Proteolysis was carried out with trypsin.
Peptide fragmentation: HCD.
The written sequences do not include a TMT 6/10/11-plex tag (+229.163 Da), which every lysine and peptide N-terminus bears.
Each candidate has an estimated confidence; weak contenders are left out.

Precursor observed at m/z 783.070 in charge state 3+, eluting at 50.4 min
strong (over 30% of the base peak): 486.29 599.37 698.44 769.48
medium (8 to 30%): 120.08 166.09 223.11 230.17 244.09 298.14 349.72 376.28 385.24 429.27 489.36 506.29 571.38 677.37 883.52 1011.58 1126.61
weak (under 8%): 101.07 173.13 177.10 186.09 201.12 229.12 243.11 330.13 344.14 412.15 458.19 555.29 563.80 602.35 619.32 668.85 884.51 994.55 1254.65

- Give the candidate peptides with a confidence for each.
  1. GAAGIVANQDQVDDLLDSLGF (confidence 90%)

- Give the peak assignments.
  [(101.07, "Imm-Q"), (120.08, "Imm-F"), (166.09, "y(1)"), (173.13, "SL-28 internal"), (186.09, "AN internal"), (201.12, "SL internal"), (223.11, "y(2)"), (229.12, "DL internal"), (230.17, "cleaved tag"), (243.11, "NQ internal"), (244.09, "QD internal"), (330.13, "VDD internal"), (344.14, "DDL internal"), (429.27, "b(3)"), (458.19, "DQVD internal"), (486.29, "b(4)"), (571.38, "a(5)"), (599.37, "b(5)"), (698.44, "b(6)"), (769.48, "b(7)"), (883.52, "b(8)"), (994.55, "b(9)-17"), (1011.58, "b(9)"), (1126.61, "b(10)"), (1254.65, "b(11)")]

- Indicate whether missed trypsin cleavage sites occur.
  No.

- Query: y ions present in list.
  y1 and y2.

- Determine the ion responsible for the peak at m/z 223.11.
  The peak at m/z 223.11 is assigned to y(2), which represents the last 2 residues (GF), charge 1+.